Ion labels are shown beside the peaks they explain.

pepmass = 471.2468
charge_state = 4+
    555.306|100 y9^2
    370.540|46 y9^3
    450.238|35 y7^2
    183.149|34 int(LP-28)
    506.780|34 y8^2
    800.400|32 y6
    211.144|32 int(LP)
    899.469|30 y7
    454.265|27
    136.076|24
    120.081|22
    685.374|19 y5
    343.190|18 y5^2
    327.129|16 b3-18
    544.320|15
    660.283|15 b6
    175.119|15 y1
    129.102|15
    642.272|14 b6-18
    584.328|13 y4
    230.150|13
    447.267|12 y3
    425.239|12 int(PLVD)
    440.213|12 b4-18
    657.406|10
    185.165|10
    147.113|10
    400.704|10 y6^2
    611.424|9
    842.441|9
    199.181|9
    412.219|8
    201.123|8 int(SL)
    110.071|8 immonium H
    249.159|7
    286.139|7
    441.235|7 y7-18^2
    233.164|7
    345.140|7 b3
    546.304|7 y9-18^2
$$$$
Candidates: {"ETNLDSLPLVDTHSK(cam)R": "70%", "none of these": "30%"}
Observed mass: 1880.958 Da

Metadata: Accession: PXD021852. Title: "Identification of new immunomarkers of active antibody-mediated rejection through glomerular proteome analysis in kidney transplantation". This sample is of Homo sapiens origin. The digesting enzyme was trypsin. Source instrument: Orbitrap Fusion Lumos.